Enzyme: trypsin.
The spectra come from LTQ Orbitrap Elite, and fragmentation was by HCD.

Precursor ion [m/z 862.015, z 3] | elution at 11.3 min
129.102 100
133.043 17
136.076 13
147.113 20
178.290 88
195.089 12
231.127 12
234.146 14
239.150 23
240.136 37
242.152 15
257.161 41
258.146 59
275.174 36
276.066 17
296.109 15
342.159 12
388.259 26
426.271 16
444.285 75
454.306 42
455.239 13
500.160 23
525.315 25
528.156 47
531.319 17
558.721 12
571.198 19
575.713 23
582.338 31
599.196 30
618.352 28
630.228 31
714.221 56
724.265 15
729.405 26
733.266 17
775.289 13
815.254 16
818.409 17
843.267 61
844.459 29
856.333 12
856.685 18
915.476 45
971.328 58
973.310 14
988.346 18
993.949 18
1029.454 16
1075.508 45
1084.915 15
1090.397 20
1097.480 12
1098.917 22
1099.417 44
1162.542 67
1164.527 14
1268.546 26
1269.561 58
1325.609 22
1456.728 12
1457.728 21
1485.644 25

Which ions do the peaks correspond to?
y1+	147.113
y2+	275.174
y3+	388.259
y4+	525.315
y5+	582.338
y6+	729.405
y8+	915.476
y9+	1075.508
y10+	1162.542
y11+	1325.609
y12+	1485.644
y18++	1097.480
b2+	276.066
b4+	528.156
b5+	599.196
b6+	714.221
b7+	843.267
b8+	971.328
b9+	1099.417
b10++	630.228
b18++	1098.917
y1-H2O+	129.102
y2-H2O+	257.161
y2-NH3+	258.146
b18-NH3++	1090.397
a4+	500.160
a5+	571.198
precursor-NH3+++	856.333
internal-GH	195.089
internal-IQ	242.152
internal-FGH	342.159
imm(C(cam))	133.043
imm(Y)	136.076

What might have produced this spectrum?
DC(cam)DHADEQKC(cam)YSC(cam)GEFGHIQK - 99%

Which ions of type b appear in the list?
b2, b4, b5, b6, b7, b8, b9, b10 and b18.

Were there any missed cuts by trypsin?
The number of missed sites is 1: after K9.